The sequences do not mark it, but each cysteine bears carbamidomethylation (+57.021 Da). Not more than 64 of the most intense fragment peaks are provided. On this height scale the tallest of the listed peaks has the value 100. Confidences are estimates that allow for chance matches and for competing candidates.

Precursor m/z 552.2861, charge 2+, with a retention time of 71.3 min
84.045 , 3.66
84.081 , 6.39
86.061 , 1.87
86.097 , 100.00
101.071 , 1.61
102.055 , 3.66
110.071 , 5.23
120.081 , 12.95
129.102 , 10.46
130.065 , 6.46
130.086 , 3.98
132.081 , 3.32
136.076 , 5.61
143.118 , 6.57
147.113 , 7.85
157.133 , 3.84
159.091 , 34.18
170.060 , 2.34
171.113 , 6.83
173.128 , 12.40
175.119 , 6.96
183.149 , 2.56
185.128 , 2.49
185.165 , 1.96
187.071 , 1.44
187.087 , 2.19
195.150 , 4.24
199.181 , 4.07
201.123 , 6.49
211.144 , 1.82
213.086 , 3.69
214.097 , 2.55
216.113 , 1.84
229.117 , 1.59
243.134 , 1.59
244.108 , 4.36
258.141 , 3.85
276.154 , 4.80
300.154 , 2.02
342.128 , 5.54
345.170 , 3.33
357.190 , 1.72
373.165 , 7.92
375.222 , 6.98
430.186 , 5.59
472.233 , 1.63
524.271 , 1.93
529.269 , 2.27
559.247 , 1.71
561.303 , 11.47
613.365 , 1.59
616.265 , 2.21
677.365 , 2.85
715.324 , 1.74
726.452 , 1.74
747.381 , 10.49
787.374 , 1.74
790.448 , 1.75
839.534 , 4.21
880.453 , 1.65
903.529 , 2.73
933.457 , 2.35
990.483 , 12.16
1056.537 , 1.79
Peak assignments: y1 = 147.113, y2 = 276.154, y3 = 375.222, y4 = 561.303, y5 = 747.381, y6 = 933.457, y7 = 990.483, b2 = 171.113, b3 = 357.190, y1-H2O = 129.102, y1-NH3 = 130.086, y2-H2O = 258.141, a2 = 143.118, VE-CO internal = 201.123, GW-CO internal = 216.113, VE internal = 229.117, GW internal = 244.108, WW-CO internal = 345.170, WW internal = 373.165, GWW internal = 430.186, WWV internal = 472.233, WWW internal = 559.247, GWWW internal = 616.265, immonium E-H2O = 84.045, immonium K-NH3 = 84.081, immonium L/I = 86.097, immonium E = 102.055, immonium W = 159.091
Leading candidate: IGWWWVEK, probability 0.99
Modifications: none
Chemical formula: C57H74N12O11
Monoisotopic mass: 1102.5600 Da
Mass error: -2.1 ppm
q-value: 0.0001
Neutral mass: 1102.558 Da
Residues the ladder does not order: none

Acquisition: The analysed material came from Moorella thermoacetica ATCC 39073. Conditions of this sample: strain: ATCC 39073; material: spores; treatment: sporulation at 55 °C; medium: meat liver agar; extract: total spore protein extract. The protease used was trypsin. The spectra come from Exactive Plus, and fragmentation was by HCD.